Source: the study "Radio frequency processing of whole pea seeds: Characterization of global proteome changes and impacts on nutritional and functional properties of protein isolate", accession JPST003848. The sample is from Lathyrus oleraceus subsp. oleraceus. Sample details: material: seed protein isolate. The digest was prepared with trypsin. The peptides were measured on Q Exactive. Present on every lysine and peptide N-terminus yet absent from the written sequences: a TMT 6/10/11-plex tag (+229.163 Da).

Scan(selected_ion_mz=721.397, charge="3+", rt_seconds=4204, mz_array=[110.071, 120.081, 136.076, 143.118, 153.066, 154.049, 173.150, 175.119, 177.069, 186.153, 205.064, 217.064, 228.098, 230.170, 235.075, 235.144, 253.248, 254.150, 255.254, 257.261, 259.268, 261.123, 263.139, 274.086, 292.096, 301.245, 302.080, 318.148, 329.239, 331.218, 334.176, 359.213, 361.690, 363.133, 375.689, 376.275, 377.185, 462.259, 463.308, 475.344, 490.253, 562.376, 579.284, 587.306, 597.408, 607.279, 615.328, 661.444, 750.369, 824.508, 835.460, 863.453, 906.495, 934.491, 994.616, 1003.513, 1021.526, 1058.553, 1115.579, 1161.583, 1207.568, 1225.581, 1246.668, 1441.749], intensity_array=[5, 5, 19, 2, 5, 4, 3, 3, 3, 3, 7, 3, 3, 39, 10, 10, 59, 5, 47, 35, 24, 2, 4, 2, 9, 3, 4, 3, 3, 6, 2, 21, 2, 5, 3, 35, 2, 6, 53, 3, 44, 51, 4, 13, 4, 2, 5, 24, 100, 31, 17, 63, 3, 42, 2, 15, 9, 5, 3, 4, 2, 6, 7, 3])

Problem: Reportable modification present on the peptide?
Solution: Yes, as follows: oxidation on M8.

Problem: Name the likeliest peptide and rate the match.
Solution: EMPYIASM(ox)GIYVVSK
Confidence in the match: 0.99
Not ruled out: none in contention

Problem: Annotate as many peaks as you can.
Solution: y1 at 376.275, y2 at 463.308, y3 at 562.376, y4 at 661.444, y5 at 824.508, y7 at 994.616, b1 at 359.213, b2 at 490.253, b3 at 587.306, b4 at 750.369, b5 at 863.453, b6 at 934.491, b7 at 1021.526, b9 at 1225.581, b7-H2O at 1003.513, b9-CH4SO at 1161.583, b9-H2O at 1207.568, a1 at 331.218, a2 at 462.259, a5 at 835.460, a6 at 906.495, internal M(ox)G-CO at 177.069, internal M(ox)G at 205.064, internal SM(ox)-H2O at 217.064, internal SM(ox) at 235.075, internal YV-CO at 235.144, internal PY at 261.123, internal YV at 263.139, internal SM(ox)G-H2O at 274.086, internal SM(ox)G at 292.096, internal M(ox)GI at 318.148, internal GIY at 334.176, internal ASM(ox)G at 363.133, Imm-Y at 136.076, tag ion at 230.170

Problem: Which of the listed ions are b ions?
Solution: b1, b2, b3, b4, b5, b6, b7 and b9.